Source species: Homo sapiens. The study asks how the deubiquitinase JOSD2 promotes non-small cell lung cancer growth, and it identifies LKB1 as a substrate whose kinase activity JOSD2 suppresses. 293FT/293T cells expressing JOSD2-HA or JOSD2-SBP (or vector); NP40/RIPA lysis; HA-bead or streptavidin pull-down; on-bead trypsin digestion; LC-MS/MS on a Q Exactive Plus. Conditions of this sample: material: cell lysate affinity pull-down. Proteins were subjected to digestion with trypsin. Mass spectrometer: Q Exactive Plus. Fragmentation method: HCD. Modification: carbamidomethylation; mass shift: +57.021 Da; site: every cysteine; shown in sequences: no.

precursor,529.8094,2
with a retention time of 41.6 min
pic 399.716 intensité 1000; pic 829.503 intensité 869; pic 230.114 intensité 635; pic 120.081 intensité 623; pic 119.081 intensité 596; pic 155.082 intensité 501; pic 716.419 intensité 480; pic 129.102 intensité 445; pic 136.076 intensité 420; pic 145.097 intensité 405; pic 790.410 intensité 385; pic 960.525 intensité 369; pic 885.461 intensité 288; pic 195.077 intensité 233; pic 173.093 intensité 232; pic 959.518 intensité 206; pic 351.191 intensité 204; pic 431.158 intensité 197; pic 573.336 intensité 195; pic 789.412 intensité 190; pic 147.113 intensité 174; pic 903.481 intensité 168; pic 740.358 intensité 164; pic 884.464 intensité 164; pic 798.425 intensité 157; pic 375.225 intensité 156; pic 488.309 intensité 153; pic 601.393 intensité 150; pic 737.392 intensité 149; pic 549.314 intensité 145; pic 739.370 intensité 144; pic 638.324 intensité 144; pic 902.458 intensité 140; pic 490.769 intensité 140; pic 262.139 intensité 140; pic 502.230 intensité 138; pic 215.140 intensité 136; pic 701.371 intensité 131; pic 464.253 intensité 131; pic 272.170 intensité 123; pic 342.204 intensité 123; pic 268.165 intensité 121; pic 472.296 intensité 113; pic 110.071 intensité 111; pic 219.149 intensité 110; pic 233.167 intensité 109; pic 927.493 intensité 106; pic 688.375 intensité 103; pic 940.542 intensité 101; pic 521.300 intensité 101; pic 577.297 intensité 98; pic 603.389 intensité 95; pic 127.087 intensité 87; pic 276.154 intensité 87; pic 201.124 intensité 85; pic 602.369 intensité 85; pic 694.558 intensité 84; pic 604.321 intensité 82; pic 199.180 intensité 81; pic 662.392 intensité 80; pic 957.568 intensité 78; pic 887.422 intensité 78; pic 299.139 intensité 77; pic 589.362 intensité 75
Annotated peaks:
- y1 +K, 147.113
- y2 +D, 262.139
- y3 +L, 375.225
- y4 +L, 488.309
- y5 +L, 601.393
- y6 +N[Deamidated], 716.419
- y7 +L, 829.503
- y8 +Q, 957.568
- b2 +TQ, 230.114
- y1-H2O, 129.102
- y8-NH3, 940.542
- precursor-NH3²⁺, 521.300
- internal LN[Deamidated]L, 342.204
Candidate: TQLN[Deamidated]LLLDK
Confidence: very high
Other contenders: nothing close
Modifications: deamidation on N4
Elemental formula: C47H83N11O16
Mass error: +2.2 ppm
Backbone bonds with an ion: 8 of 8
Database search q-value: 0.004
From protein: Unconventional myosin-VI (MYO6, Q9UM54)
Taxon: Homo sapiens
Observed mass: 1057.604 Da
Order taken from the database: none